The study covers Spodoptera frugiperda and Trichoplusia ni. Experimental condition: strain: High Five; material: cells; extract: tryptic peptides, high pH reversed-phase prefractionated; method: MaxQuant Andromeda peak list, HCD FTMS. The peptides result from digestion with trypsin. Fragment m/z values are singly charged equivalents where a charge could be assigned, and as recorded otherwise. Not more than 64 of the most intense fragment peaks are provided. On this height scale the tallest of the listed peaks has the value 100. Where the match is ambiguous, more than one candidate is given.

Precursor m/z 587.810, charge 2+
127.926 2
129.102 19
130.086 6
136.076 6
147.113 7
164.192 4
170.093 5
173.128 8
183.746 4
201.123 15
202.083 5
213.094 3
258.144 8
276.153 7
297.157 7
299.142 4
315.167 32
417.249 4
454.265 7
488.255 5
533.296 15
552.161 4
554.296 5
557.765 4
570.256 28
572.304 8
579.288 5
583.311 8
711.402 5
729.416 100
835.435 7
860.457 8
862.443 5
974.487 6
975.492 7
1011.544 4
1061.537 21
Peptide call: LSNMPVKEEK
ID confidence: 0.99
Close rivals: none
Chemical formula: C50H87N13O17S; Theoretical neutral mass: 1173.6064 Da; Backbone bonds with an ion: 7 of 9; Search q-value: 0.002; Observed mass: 1173.605 Da; Peptide ends: one end was not made by the enzyme
Fragment annotation:
129.102 y(1)-H2O
130.086 y(1)-NH3
147.113 y(1)
173.128 a(2)
201.123 b(2)
202.083 internal SN
258.144 y(2)-H2O
276.153 y(2)
297.157 b(3)-H2O
315.167 b(3)
454.265 internal PVKE
533.296 y(4)
583.311 internal PVKEE
711.402 y(6)-H2O
729.416 y(6)
860.457 y(7)
974.487 y(8)
975.492 y(8) M+1
1061.537 y(9)